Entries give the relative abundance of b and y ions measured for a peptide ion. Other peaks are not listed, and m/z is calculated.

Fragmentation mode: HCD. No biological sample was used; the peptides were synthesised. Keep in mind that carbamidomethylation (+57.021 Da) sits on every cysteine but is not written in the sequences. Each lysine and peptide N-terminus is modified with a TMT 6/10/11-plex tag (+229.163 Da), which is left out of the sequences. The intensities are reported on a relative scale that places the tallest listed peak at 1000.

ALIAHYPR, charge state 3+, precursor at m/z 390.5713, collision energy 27
BEGIN PEAKS
175.119 [150] = y1
272.172 [490] = y2
286.651 [770] = y4++
301.207 [140] = b1
322.169 [240] = y5++
368.239 [340] = b5++
378.711 [30] = y6++
414.291 [850] = b2
435.235 [960] = y3
449.771 [60] = b6++
527.375 [740] = b3
572.294 [560] = y4
598.413 [1000] = b4
643.331 [290] = y5
735.471 [40] = b5
756.415 [30] = y6
END PEAKS

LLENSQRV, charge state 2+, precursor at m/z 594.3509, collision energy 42
BEGIN PEAKS
118.086 [70] = y1
274.187 [130] = y2
343.254 [1000] = b1
402.246 [140] = y3
456.338 [770] = b2
489.278 [100] = y4
535.811 [150] = b7++
585.381 [960] = b3
603.321 [370] = y5
699.424 [660] = b4
732.363 [220] = y6
786.456 [350] = b5
845.448 [370] = y7
914.514 [220] = b6
END PEAKS

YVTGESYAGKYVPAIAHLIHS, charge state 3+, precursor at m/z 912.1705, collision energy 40
BEGIN PEAKS
243.109 [650] = y2
356.193 [110] = y3
393.234 [420] = b1
469.277 [40] = y4
492.302 [270] = b2
593.350 [130] = b3
606.336 [40] = y5
650.371 [80] = b4
757.916 [530] = b10++
779.414 [220] = b5
839.448 [750] = b11++
866.446 [160] = b6
888.982 [1000] = b12++
937.509 [70] = b13++
958.547 [30] = y9
973.027 [480] = b14++
1029.569 [300] = b15++
1065.088 [270] = b16++
1100.546 [40] = b8
1157.568 [30] = b9
END PEAKS

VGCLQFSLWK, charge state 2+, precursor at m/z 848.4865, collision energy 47
BEGIN PEAKS
329.239 [630] = b1
376.276 [720] = y1
386.260 [500] = b2
455.273 [260] = y5++
519.303 [110] = y6++
546.291 [1000] = b3
562.355 [460] = y2
659.375 [350] = b4
675.439 [120] = y3
762.471 [110] = y4
787.433 [610] = b5
909.540 [40] = y5
934.502 [160] = b6
1021.534 [160] = b7
1134.618 [30] = b8
END PEAKS